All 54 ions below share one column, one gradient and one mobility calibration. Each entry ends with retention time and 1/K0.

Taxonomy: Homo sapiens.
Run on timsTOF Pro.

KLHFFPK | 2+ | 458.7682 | 25.8 min | 0.815
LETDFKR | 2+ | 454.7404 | 21.2 min | 0.805
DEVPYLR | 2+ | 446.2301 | 43.5 min | 0.807
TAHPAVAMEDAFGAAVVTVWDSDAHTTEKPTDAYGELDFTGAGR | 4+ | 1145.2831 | 92.9 min | 1.192
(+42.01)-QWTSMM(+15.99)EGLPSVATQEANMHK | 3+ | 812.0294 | 66.7 min | 1.033
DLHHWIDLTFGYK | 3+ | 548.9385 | 76.7 min | 0.805
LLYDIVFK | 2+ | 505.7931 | 75.1 min | 0.862
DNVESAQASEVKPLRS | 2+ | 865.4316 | 33.1 min | 1.119
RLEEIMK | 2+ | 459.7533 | 24.3 min | 0.845
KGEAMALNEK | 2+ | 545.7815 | 15.9 min | 0.883
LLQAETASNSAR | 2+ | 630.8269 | 25.3 min | 0.922
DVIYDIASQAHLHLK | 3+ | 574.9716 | 69.6 min | 0.850
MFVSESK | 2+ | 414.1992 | 23.9 min | 0.787
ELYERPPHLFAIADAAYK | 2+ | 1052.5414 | 63.5 min | 1.227
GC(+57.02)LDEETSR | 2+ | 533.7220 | 19.3 min | 0.852
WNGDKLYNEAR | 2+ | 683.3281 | 37.0 min | 0.970
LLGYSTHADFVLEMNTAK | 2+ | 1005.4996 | 68.4 min | 1.217
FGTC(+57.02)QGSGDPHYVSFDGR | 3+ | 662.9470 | 43.9 min | 0.895
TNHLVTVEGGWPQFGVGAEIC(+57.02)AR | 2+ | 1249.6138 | 74.7 min | 1.310
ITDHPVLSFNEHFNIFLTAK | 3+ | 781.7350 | 79.1 min | 0.962
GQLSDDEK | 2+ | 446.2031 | 1.7 min | 0.785
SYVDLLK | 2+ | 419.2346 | 52.0 min | 0.788
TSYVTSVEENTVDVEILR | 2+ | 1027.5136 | 74.6 min | 1.200
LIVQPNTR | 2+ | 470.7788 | 29.1 min | 0.841
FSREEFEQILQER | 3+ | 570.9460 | 62.8 min | 0.823
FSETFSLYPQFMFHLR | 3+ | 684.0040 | 92.9 min | 0.905
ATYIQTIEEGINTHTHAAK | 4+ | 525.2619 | 55.4 min | 0.795
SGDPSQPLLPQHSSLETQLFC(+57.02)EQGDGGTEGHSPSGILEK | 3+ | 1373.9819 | 70.2 min | 1.157
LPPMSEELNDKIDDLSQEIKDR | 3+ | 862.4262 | 74.9 min | 1.109
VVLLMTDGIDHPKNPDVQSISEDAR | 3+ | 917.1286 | 61.3 min | 1.064
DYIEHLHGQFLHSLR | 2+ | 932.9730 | 52.9 min | 1.161
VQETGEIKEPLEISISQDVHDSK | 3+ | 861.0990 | 54.9 min | 1.084
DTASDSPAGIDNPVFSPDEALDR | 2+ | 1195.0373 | 74.7 min | 1.280
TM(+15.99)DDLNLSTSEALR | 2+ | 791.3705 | 51.3 min | 1.029
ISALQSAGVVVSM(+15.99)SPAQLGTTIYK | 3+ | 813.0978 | 77.2 min | 0.981
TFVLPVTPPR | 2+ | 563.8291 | 63.9 min | 0.880
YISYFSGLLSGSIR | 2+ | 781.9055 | 86.0 min | 1.056
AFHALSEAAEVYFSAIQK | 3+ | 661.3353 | 80.3 min | 0.945
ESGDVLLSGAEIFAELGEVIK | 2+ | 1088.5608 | 111.4 min | 1.253
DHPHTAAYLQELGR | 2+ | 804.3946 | 38.4 min | 1.031
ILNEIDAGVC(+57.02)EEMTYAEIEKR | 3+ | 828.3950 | 72.0 min | 1.044
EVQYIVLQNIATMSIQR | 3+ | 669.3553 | 88.3 min | 0.936
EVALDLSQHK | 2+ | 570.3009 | 32.1 min | 0.900
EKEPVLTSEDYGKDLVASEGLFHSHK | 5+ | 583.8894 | 59.1 min | 0.864
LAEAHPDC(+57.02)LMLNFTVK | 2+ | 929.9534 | 67.3 min | 1.157
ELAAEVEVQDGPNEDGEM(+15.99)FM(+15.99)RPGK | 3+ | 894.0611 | 50.3 min | 0.995
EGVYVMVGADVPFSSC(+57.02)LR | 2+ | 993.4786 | 84.5 min | 1.193
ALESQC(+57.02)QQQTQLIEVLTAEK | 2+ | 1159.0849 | 74.3 min | 1.249
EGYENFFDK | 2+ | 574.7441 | 52.4 min | 0.896
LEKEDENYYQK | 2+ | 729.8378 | 20.9 min | 1.000
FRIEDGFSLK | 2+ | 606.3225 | 56.7 min | 0.938
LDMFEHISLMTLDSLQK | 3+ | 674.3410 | 92.1 min | 0.857
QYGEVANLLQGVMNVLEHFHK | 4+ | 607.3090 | 108.3 min | 0.875
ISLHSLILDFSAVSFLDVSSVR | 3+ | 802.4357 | 107.6 min | 0.961